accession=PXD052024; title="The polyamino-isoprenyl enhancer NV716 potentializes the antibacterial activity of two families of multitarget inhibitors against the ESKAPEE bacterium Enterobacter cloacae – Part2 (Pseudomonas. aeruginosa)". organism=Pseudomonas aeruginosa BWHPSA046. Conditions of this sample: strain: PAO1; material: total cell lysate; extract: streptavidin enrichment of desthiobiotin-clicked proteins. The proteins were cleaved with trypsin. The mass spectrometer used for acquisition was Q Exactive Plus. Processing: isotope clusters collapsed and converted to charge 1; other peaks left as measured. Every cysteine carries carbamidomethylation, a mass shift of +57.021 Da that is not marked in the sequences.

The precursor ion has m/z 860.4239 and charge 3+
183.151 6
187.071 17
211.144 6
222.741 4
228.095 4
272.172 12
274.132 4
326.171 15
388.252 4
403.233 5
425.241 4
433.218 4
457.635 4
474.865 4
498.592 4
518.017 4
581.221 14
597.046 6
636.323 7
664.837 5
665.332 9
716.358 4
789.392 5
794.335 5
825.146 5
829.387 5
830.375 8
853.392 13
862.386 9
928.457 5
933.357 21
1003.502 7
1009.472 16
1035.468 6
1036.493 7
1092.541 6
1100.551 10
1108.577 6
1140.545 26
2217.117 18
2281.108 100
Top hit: DALPLDVVVHSHDTAGVASM[+15.9949]CQLK (good, 90%)
Precursor error: -0.8 ppm
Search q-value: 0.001
Neutral mass: 2578.250 Da
Order taken from the database: D1-A2, P4-V7, H10-A15, G16-V17, A18-C21, Q22-K24
Fragment matches: 388.252 [y3], 853.392 [y7], 1009.472 [y9], 829.387 [y15++], 928.457 [y17++], 1140.545 [y21++], 187.071 [b2], 789.392 [y7-CH4SO], 326.171 [internal PLD], 425.241 [internal PLDV]